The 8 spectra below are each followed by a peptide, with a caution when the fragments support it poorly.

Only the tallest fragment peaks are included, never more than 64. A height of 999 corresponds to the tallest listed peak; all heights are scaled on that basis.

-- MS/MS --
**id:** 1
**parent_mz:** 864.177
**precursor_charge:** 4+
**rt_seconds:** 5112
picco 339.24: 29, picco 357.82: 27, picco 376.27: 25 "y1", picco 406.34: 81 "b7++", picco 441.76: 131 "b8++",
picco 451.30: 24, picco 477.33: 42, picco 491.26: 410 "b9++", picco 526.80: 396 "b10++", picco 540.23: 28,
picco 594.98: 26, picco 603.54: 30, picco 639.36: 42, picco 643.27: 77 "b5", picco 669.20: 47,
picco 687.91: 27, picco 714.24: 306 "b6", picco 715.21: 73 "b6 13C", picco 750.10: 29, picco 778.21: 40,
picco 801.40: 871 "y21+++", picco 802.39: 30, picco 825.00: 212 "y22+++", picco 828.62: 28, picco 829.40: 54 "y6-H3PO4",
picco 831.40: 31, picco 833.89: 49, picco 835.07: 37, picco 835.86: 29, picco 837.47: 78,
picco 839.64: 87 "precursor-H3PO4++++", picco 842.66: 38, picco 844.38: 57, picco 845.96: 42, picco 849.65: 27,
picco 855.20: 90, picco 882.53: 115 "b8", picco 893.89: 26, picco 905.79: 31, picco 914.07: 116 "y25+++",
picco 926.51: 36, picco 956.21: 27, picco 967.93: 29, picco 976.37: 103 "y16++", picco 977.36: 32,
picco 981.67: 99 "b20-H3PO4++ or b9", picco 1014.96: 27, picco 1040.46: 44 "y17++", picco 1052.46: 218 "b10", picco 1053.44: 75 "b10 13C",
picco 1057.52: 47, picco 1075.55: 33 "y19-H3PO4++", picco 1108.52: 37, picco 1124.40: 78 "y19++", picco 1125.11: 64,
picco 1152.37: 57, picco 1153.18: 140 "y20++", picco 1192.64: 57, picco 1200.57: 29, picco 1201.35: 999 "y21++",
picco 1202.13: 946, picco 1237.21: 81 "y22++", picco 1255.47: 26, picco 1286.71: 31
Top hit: (+229.16)-AEAAAAPAVAPGPAQPGHVS(+79.97)PTPATTS(+79.97)PGEK(+229.16) - 45% / (+229.16)-AEAAAAPAVAPGPAQPGHVSPT(+79.97)PATTS(+79.97)PGEK(+229.16) - 15% / (+229.16)-AEAAAAPAVAPGPAQPGHVSPTPAT(+79.97)TS(+79.97)PGEK(+229.16) - 10%

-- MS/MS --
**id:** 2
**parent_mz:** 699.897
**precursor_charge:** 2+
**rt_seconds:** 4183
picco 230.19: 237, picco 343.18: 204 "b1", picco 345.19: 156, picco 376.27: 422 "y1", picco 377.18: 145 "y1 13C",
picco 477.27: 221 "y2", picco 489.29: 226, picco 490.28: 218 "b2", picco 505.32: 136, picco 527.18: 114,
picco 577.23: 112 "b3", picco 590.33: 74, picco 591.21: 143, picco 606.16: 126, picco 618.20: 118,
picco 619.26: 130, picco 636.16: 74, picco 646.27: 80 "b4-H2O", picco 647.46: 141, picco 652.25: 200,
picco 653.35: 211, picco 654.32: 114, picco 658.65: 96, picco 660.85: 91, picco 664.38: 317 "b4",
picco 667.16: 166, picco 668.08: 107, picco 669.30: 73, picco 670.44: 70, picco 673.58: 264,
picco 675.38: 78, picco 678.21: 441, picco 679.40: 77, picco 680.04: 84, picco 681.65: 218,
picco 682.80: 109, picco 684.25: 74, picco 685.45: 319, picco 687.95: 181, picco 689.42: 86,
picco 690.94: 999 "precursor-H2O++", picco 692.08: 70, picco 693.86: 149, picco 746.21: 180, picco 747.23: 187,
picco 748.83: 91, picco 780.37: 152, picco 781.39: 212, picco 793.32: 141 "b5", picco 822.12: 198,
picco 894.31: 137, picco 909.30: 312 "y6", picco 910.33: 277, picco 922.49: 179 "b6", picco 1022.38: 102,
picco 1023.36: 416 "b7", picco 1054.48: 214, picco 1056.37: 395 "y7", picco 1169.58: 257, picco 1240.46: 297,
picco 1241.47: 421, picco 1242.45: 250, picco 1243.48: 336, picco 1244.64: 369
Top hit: (+229.16)-LFSSEETK(+229.16) - 99%
Source protein: ATP-dependent RNA helicase DDX24 (Ddx24, Q9ESV0); Location: 65-72

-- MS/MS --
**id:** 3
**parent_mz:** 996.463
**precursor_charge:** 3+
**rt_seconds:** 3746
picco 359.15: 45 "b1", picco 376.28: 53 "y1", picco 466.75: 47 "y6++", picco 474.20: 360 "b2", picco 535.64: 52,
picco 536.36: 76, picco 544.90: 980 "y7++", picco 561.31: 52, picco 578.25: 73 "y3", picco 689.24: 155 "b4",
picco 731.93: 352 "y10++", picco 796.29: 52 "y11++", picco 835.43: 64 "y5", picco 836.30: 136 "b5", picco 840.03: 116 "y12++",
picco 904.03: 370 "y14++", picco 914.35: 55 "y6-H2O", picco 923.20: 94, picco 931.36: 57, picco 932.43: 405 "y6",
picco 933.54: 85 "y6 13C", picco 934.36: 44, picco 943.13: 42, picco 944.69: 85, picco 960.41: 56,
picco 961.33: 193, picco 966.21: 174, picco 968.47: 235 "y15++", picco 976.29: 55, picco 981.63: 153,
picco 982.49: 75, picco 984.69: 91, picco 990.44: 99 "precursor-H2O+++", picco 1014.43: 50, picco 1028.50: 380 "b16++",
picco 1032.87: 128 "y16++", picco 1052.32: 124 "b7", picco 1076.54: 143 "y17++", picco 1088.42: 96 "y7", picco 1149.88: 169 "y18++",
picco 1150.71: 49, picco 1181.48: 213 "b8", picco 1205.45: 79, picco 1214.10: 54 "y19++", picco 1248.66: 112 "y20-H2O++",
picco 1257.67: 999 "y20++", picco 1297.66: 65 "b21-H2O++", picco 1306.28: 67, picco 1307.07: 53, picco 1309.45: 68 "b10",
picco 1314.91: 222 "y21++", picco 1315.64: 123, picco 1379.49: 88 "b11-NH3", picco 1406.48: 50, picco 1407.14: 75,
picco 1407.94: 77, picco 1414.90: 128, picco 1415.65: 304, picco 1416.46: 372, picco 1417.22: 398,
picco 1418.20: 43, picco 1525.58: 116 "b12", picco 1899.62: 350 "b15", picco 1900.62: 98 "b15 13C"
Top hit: (+229.16)-EDSQFSEEGASEC(+57.02)VDRPPC(+57.02)TTK(+229.16) - 99%
Source protein: Endosome/lysosome-associated apoptosis and autophagy regulator family member 2 (Elapor2, Q3UZV7); Location: 327-348

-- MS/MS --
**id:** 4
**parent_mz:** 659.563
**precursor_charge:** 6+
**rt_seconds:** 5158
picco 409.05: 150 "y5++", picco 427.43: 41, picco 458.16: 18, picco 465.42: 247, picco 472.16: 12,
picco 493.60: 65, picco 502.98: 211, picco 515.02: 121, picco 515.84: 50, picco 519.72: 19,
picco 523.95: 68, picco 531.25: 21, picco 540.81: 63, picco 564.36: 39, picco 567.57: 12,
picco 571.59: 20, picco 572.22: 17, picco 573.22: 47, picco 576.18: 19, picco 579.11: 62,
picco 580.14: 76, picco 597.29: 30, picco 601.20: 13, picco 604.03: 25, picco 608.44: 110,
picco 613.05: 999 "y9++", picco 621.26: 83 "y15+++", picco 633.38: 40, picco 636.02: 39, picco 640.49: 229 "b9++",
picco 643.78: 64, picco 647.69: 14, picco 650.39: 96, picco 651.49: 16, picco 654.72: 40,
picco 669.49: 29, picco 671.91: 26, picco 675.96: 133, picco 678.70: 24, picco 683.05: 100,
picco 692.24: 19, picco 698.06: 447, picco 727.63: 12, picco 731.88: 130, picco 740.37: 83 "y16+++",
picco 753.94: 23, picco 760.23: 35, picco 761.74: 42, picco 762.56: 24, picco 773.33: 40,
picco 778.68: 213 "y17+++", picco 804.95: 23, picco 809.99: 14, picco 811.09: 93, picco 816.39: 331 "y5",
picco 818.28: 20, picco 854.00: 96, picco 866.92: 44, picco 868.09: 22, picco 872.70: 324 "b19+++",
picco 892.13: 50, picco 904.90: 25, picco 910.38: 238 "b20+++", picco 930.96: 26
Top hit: (+229.16)-IEASRNELHNLLDK(+229.16)PQLQGIPVLVLGNK(+229.16)R - 99%
Source protein: ADP-ribosylation factor-like protein 8B (Arl8b, Q9CQW2); Location: 104-132

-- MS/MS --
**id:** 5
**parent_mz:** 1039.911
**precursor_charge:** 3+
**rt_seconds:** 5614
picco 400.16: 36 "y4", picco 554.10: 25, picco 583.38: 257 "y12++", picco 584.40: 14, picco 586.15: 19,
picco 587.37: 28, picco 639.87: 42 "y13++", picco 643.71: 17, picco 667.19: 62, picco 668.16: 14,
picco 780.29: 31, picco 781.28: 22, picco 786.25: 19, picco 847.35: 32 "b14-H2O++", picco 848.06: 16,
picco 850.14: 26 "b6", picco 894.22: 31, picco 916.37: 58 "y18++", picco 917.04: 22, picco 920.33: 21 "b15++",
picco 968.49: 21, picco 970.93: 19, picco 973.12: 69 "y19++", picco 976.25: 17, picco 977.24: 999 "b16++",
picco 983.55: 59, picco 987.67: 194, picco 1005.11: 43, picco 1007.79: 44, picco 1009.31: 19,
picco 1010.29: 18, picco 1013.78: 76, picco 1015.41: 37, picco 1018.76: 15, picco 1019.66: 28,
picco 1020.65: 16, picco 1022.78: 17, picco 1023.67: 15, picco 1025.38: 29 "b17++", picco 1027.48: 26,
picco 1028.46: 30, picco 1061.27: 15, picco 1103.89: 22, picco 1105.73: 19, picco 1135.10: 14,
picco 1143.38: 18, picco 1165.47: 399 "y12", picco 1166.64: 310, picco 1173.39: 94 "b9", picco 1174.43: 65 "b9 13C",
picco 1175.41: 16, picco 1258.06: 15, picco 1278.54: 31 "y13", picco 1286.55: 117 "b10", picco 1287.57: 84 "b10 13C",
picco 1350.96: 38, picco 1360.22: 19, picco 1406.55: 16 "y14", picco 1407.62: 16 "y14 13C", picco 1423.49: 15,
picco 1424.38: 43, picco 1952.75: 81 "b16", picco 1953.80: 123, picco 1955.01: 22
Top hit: (+229.16)-YGSGQQPLILPQSIQLPPGQSLSVGAPR - 90%
Source protein: Protein PRRC2B (Prrc2b, Q7TPM1); Location: 1399-1426

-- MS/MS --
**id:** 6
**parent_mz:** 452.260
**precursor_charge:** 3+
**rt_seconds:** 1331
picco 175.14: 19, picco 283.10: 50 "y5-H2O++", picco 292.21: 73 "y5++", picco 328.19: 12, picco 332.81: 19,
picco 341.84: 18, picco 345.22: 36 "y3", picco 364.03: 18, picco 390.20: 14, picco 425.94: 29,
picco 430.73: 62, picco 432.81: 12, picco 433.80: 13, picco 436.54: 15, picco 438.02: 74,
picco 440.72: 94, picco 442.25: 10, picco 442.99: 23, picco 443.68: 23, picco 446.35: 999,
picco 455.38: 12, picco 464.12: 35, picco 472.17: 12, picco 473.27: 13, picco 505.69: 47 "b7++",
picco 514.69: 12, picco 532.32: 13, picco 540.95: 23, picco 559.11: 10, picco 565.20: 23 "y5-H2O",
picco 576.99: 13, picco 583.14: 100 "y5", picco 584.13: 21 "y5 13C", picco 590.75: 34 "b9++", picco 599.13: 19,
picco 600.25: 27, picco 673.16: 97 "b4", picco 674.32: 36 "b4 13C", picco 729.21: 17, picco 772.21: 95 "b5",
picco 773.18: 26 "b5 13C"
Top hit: (+229.16)-ELSNVHTAVR - 99%
Source protein: Vezatin (Vezt, Q3ZK22); Location: 422-431

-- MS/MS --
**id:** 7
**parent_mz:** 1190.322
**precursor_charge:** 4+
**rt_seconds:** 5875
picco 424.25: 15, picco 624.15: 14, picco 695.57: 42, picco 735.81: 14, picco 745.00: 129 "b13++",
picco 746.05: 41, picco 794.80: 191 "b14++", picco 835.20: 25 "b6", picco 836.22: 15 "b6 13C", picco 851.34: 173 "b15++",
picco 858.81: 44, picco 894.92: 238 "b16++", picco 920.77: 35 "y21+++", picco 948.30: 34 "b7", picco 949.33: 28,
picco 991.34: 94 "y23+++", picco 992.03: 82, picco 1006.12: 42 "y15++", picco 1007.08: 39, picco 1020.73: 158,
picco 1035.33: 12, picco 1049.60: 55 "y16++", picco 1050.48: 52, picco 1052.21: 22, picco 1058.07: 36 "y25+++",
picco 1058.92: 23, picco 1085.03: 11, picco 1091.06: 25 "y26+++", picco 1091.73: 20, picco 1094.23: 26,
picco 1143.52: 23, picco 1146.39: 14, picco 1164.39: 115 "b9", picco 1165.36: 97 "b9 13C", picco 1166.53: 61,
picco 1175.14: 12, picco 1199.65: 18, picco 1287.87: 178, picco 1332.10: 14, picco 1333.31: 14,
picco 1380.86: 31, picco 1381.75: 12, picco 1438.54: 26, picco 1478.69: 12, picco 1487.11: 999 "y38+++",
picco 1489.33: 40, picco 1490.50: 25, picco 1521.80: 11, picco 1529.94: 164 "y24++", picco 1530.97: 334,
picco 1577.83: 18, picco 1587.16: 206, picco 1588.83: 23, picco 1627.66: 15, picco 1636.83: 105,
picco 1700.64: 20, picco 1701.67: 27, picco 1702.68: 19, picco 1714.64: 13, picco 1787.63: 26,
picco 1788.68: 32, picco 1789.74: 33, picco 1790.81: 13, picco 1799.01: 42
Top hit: (+229.16)-AMC(+57.02)GGELSEPAGVVLSPDWPQSYSPGQDC(+57.02)VWGLHVQEEK(+229.16) - 90%
Source protein: Seizure 6-like protein 2 (Sez6l2, Q4V9Z5); Location: 525-563

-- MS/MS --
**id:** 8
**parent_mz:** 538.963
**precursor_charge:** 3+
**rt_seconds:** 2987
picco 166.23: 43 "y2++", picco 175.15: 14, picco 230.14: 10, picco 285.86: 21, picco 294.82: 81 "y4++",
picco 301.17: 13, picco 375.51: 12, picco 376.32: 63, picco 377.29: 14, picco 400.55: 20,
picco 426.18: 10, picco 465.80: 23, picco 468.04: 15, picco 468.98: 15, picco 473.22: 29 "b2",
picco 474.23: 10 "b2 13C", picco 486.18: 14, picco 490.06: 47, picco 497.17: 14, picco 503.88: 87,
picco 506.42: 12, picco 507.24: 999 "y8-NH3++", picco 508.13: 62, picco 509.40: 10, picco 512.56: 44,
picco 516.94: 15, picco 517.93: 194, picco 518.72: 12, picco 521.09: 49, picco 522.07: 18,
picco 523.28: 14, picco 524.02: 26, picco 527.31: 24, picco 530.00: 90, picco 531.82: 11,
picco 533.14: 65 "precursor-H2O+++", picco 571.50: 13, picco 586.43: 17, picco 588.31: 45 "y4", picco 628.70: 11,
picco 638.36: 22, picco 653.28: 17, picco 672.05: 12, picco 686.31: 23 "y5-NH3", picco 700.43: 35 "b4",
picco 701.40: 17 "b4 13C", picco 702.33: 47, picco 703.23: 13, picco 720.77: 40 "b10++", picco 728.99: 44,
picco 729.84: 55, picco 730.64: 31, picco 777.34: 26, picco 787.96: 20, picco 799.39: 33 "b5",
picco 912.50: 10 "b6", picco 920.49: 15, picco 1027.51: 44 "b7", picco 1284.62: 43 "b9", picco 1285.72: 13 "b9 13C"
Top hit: (+229.16)-ENINVLDQERR - 99%
Source protein: Serine/threonine-protein phosphatase 6 regulatory ankyrin repeat subunit C (Ankrd52, Q8BTI7); Location: 32-42

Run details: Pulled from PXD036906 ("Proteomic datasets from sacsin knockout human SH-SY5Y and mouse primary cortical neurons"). The material is from Mus musculus. The enzyme used for digestion was trypsin. Fragment ions were generated by CID. Fragment masses are of low resolution, good to about 0.5 m/z.